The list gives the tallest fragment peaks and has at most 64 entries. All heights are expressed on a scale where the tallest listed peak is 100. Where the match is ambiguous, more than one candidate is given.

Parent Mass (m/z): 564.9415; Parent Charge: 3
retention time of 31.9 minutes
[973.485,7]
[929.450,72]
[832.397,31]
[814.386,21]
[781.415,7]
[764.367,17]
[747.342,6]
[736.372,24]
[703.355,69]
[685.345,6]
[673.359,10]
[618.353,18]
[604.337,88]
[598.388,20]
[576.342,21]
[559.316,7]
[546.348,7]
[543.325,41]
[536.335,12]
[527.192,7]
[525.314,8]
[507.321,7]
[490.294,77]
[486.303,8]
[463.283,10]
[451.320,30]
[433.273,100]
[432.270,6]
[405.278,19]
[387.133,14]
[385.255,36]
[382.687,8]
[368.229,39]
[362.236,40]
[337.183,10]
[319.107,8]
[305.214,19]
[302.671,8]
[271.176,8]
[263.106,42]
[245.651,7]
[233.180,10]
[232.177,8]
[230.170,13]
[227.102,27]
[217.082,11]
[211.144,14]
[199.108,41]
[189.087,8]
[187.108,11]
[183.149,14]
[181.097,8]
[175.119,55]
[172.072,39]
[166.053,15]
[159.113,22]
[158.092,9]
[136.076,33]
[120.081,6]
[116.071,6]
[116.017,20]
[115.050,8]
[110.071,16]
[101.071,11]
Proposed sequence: [TMTpro]-GAGNC[Carbamidomethyl]PEC[Carbamidomethyl]GTPLR (confidence 99%)
Modifications: a TMTpro tag on the N-terminus, carbamidomethylation on C5 and carbamidomethylation on C8
Chemical formula: C62[13C]7H114N20[15N]2O23S2
Calculated mass: 1691.8044 Da
Explained intensity: 70%
Bond coverage: 11 of 12
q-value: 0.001
Protein's organism: Homo sapiens
Measured neutral mass: 1691.803 Da
Stretches of unproven order: P11-L12
Assignments: 433.27 is b2 | 604.34 is b4 | 490.29 is b3 | 929.45 is y8 | 703.36 is y6 | 175.12 is y1 | 543.33 is y5 | 199.11 is int TP | 362.24 is b1 | 172.07 is int GN | 368.23 is y3-NH3 | 385.26 is y3 | 832.40 is y7 | 227.10 is int PE | 736.37 is a5 | 814.39 is y7-H2O | 576.34 is a4 | 405.28 is a2 | 305.21 is tag ion | 764.37 is b5 | 183.15 is int PL-CO | 211.14 is int PL | 387.13 is int C[Carbamidomethyl]PE | 158.09 is y1-NH3 | 319.11 is int C[Carbamidomethyl]GT | 525.31 is y5-H2O | 486.30 is y4 | 181.10 is int TP-H2O | 271.18 is y2-NH3 | 747.34 is b5-NH3 | 685.35 is y6-H2O

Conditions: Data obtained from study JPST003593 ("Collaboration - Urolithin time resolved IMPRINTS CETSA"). The sample under study is from Homo sapiens. Sample conditions: strain: HEK293; material: cells; fraction: 2. Digestion of the proteins employed trypsin. Spectra from Q Exactive, fragmentation method HCD.